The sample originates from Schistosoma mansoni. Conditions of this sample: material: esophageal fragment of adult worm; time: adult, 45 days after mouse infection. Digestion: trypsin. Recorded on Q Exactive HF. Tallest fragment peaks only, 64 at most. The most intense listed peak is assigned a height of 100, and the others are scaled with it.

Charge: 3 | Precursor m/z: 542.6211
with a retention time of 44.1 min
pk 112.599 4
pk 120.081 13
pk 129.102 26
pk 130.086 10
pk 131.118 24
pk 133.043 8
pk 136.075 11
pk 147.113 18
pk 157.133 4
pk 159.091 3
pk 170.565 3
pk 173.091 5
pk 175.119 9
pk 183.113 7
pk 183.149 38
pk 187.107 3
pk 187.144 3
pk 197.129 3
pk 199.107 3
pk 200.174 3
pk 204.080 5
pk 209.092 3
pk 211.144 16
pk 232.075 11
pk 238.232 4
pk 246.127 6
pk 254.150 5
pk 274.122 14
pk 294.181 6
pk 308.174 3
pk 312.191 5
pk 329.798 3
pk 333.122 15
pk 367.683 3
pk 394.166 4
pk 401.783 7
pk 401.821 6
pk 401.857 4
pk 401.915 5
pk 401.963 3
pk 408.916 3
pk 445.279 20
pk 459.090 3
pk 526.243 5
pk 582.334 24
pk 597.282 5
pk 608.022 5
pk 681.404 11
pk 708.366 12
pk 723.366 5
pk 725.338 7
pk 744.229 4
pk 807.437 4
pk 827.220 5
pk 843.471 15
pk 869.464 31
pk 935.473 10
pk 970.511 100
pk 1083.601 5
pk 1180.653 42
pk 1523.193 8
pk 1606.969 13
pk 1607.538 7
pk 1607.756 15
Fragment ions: 147.11 = y1+; 445.28 = y4+; 582.33 = y5+; 681.40 = y6+; 869.46 = y8+; 970.51 = y9+; 1083.60 = y10+; 1180.65 = y11+; 274.12 = b2+; 129.10 = y1-H2O+; 130.09 = y1-NH3+; 246.13 = a2+; 173.09 = AT internal; 183.15 = PI-CO internal; 199.11 = TP internal; 204.08 = C[+57.0215]A-CO internal; 211.14 = PI internal; 232.08 = C[+57.0215]A internal; 294.18 = TPI-H2O internal; 308.17 = VHA internal; 312.19 = TPI internal; 333.12 = C[+57.0215]AT internal; 133.04 = imm. C(cam)
Peptide: IC[+57.0215]ATPITGMVHAQVK
Reliability: 99%
Mods: carbamidomethylation on C2 | Elemental formula: C70H120N20O20S2 | Calculated monoisotopic mass: 1624.8429 Da | Share of listed intensity explained: 61% | Cleavages seen: 9 of 14 | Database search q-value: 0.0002 | Observed mass: 1624.841 Da | Order not shown by the fragments: I1-C2, A3-T4, G8-M9, A12-V14